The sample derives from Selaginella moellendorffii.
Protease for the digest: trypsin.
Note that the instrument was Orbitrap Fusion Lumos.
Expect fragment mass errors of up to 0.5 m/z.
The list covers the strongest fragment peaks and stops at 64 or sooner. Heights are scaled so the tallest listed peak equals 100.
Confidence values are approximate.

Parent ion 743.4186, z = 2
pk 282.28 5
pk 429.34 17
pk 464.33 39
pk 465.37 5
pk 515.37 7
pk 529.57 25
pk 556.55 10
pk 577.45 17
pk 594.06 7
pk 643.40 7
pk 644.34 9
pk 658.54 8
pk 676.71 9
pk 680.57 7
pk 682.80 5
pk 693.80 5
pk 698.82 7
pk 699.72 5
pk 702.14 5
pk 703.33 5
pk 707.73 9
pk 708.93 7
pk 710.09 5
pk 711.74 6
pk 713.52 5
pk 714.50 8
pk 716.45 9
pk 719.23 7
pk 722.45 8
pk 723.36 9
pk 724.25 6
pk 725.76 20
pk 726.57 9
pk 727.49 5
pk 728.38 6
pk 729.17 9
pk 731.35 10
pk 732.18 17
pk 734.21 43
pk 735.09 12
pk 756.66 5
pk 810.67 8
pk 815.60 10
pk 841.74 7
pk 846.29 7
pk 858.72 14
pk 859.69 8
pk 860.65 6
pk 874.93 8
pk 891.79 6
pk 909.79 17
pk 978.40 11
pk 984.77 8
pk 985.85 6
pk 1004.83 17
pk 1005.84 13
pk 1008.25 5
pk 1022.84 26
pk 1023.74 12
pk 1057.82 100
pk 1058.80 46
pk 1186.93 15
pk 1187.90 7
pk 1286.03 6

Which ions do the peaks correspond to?
ion	m/z
y4	464.33
y5 +L	577.45
y6 +V	676.71
y10	1057.82
y10^2	529.57
y11 +E	1186.93
y11^2	594.06
y12 +V	1286.03
b4	429.34
b8	810.67
b9 +V	909.79
b10 +L	1022.84
y6-H2O	658.54
b3-H2O	282.28
b7-NH3	680.57
b9-H2O	891.79
b10-H2O	1004.83
precursor-H2O^2	734.21
y4+i	465.37
b10+i	1023.74
y10+i	1058.80
y11+i	1187.90

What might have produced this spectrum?
VTVEPNGLVLPGYK
How sure: 99%

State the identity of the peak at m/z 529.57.
Ion y10^2 is the peak at m/z 529.57: the last 10 residues (PNGLVLPGYK), charge 2+.

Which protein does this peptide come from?
Cupin type-1 domain-containing protein (SELMODRAFT_271983, D8SXY6), residues 84 to 97 (shared; other genes: 1).